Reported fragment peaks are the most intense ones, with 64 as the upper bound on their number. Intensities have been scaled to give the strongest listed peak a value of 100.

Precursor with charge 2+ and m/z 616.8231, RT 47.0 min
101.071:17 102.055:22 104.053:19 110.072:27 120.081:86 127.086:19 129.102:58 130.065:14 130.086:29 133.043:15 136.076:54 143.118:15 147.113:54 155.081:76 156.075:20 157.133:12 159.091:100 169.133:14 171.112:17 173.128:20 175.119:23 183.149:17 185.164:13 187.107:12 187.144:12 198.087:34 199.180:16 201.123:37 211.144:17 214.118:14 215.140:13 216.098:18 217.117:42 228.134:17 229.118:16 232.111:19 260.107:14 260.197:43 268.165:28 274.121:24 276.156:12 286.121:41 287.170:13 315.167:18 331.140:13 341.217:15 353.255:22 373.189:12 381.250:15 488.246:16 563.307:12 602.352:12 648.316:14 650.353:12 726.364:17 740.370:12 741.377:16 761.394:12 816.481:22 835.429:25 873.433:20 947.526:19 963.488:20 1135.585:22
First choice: PGMMTINLDLK, 99%
Molecular formula: C53H93N13O16S2 | Theoretical neutral mass: 1231.6305 Da | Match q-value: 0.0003 | Residues the ladder does not order: T5-I6, N7-D9
Assignments:
155.081	b2
129.102	y1-H2O
147.113	y1
260.197	y2
286.121	b3
130.086	y1-NH3
1135.585	y10
816.481	y7
127.086	a2
947.526	y8
104.053	M immonium
341.217	internal INL
602.352	y5

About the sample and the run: In terms of species, the sample is from Arabidopsis thaliana. Recorded for this sample: material: anthers; time: flower stage 12-15; genotype: wild type; extract: anti-FLAG immunoprecipitation. Peptides were produced with trypsin as the protease. Data were collected with HCD fragmentation on LTQ.